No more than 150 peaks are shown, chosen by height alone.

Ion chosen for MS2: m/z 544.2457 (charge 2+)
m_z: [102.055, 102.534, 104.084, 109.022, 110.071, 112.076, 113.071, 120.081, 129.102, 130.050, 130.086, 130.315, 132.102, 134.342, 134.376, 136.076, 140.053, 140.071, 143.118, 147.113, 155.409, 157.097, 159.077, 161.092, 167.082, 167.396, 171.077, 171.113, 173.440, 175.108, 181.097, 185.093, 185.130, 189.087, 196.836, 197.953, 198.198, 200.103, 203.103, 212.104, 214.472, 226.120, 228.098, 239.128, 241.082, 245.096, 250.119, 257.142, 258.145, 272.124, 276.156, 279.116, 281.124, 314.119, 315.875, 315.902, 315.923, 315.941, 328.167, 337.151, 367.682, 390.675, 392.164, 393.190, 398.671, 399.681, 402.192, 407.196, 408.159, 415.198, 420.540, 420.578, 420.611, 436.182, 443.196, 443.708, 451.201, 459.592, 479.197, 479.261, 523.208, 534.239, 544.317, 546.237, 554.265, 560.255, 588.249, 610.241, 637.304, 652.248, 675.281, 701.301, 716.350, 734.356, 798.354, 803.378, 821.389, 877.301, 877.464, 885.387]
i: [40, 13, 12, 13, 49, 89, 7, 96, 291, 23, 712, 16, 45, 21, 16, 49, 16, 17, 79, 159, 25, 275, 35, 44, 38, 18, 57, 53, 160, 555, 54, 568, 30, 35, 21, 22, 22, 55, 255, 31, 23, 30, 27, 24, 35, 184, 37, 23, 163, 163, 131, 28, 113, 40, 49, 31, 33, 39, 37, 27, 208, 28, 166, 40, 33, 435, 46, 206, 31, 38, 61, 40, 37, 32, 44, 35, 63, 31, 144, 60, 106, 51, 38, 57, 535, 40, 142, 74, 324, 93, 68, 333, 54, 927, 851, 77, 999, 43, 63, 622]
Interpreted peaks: 102.055 immonium E | 120.081 immonium F | 129.102 y1-18 | 130.086 y1-17 | 147.113 y1 | 161.092 int TS-28 | 171.077 int TS-18 | 175.108 a2 | 185.093 b2-18 | 189.087 int TS | 203.103 b2 | 245.096 int PM(ox) | 258.145 y2-18 | 272.124 b3-18 | 276.156 y2 | 279.116 int FM | 367.682 y6-64^2+ | 390.675 y6-18^2+ | 392.164 int PM(ox)F | 399.681 y6^2+ | 407.196 y3 | 408.159 int FME | 443.196 y7^2+ | 479.197 int SPM(ox)F | 523.208 int PM(ox)FM | 554.265 y4 | 637.304 y5-64 | 652.248 int PM(ox)FME | 701.301 y5 | 734.356 y6-64 | 798.354 y6 | 821.389 y7-64 | 885.387 y7
Likeliest peptide: TTSPM(ox)FMEK (high)
Modified residues: oxidation on M5
Chemical formula: C46H74N10O16S2
Theoretical neutral mass: 1086.4726 Da
Mass error: +3.9 ppm
Matched intensity: 75%
Backbone bonds with an ion: 7 of 8
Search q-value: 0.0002
Protein's organism: Homo sapiens
Neutral mass: 1086.477 Da
Order not shown by the fragments: none

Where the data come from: The biological source of the sample is Homo sapiens. Sample preparation did not include digestion with a protease. What were the spectra measured on? Orbitrap Fusion.